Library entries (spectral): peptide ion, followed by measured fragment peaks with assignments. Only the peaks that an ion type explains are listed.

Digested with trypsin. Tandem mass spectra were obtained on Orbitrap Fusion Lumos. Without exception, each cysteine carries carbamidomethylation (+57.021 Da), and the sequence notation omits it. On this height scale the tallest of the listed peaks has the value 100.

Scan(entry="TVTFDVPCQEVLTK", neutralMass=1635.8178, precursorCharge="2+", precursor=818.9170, mz_array=np.array([173.128, 201.123, 221.128, 248.161, 249.123, 258.091, 263.103, 284.161, 302.172, 357.177, 361.246, 364.151, 386.150, 460.313, 515.192, 546.257, 614.261, 645.331, 717.414, 727.345, 877.438, 956.483, 974.497, 1073.559, 1188.593, 1335.653, 1436.694]), intensity_array=np.array([40.5, 25.4, 18.5, 6.9, 11.9, 7.7, 7.1, 10.4, 10.4, 5.3, 6.1, 38.8, 16.7, 8.3, 42.3, 7.0, 33.8, 14.1, 4.8, 14.6, 7.0, 6.4, 100.0, 43.6, 14.6, 6.0, 6.7]), label=["a2", "b2", "internal TF-28", "y2", "internal TF", "internal PC", "internal FD", "b3-18", "b3", "internal QEV", "y3", "internal TFD", "internal PCQ", "y4", "internal PCQE", "b5-18", "internal PCQEV", "b6-18", "y6", "internal PCQEVL", "y7", "y8-18", "y8", "y9", "y10", "y11", "y12"])
Certainty: 99%

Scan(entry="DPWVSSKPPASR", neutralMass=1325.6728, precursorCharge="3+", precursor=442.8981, mz_array=np.array([159.092, 175.119, 185.092, 207.113, 213.087, 215.624, 216.134, 284.140, 303.167, 333.189, 399.167, 430.241, 509.282, 510.268, 527.293, 655.389, 742.423, 829.453, 928.517, 1114.598]), intensity_array=np.array([18.0, 5.8, 11.7, 5.0, 6.4, 2.8, 6.6, 5.4, 2.6, 2.9, 8.8, 34.1, 2.8, 4.6, 100.0, 6.8, 8.1, 33.2, 13.7, 2.6]), label=["imm W", "y1", "a2", "y4-17(2+)", "b2", "y4(2+)", "internal SK", "internal PW", "internal SSK", "y3", "b3", "y4", "y5-18", "y5-17", "y5", "y6", "y7", "y8", "y9", "y10"])
Certainty: 99%